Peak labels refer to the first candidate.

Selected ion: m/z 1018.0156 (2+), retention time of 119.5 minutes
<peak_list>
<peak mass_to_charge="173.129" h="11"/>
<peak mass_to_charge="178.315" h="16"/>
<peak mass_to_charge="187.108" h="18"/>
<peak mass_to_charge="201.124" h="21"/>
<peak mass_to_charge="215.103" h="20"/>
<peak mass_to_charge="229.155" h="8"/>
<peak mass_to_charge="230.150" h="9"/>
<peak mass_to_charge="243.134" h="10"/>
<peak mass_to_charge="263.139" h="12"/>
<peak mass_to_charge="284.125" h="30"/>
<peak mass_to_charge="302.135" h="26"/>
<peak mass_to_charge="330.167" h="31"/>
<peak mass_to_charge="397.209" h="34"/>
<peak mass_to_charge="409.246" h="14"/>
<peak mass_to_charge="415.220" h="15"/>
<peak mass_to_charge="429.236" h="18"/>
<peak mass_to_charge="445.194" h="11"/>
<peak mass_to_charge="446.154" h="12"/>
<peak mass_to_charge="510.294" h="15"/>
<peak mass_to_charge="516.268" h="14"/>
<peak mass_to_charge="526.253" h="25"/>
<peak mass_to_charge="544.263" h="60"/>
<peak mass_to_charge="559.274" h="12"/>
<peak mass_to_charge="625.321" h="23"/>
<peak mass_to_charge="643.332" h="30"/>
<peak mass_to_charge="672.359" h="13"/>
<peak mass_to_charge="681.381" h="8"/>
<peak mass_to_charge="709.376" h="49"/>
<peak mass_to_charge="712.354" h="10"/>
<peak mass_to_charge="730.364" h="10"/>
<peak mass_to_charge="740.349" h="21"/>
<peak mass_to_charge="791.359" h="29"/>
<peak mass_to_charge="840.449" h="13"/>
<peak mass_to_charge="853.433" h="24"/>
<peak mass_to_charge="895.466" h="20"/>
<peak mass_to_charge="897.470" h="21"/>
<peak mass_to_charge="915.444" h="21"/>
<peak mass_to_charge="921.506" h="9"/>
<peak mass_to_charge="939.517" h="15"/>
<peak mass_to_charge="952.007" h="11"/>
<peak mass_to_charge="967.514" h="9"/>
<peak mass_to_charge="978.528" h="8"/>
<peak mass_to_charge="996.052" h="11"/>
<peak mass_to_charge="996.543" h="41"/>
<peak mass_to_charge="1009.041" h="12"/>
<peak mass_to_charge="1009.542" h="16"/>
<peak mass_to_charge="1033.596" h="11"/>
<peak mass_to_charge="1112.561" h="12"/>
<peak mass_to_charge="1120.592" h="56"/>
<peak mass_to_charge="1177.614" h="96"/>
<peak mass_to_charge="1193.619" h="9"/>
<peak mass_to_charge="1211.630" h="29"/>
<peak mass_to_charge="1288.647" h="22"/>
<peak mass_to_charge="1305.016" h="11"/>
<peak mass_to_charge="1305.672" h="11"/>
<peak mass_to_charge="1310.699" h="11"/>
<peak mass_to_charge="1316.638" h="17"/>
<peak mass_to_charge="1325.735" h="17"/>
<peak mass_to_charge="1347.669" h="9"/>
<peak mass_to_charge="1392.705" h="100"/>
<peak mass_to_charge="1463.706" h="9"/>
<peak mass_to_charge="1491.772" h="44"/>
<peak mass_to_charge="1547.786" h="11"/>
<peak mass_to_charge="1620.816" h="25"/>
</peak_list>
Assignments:
| m/z | ion |
|---|---|
| 173.129 | SL-CO internal |
| 187.108 | a2 |
| 201.124 | SL internal |
| 215.103 | b2 |
| 230.150 | TK internal |
| 243.134 | LE internal |
| 263.139 | y2-H2O |
| 284.125 | b3-H2O |
| 302.135 | b3 |
| 330.167 | SLE internal |
| 397.209 | b4-H2O |
| 409.246 | y3 |
| 415.220 | b4 |
| 429.236 | VSLE internal |
| 445.194 | LN[+0.9840]DT internal |
| 510.294 | y4 |
| 516.268 | a5 |
| 526.253 | b5-H2O |
| 544.263 | b5 |
| 625.321 | y5 |
| 643.332 | b6 |
| 712.354 | b7-H2O |
| 730.364 | b7 |
| 740.349 | y6 |
| 853.433 | y7 |
| 915.444 | b9 |
| 1120.592 | y10 |
| 1177.614 | y11 |
| 1288.647 | y12-NH3 |
| 1305.672 | y12 |
| 1392.705 | y13 |
| 1491.772 | y14 |
| 1620.816 | y15 |
Best match: DVSLEVSQGPGLLN[+0.9840]DTKVY, probability 98%
Formula: C89H143N21O33
Monoisotopic mass: 2034.0157 Da
Bond coverage: 13 of 18
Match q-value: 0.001
From protein: Polymeric immunoglobulin receptor (PIGR, P01833)

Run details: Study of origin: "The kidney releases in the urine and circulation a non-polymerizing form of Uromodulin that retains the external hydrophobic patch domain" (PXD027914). This sample is of Homo sapiens origin. Recorded for this sample: method: Orbitrap Fusion Lumos, chymotrypsin digest, EThcD. Enzymatic digestion was performed using chymotrypsin. Fragmentation was carried out by HCD.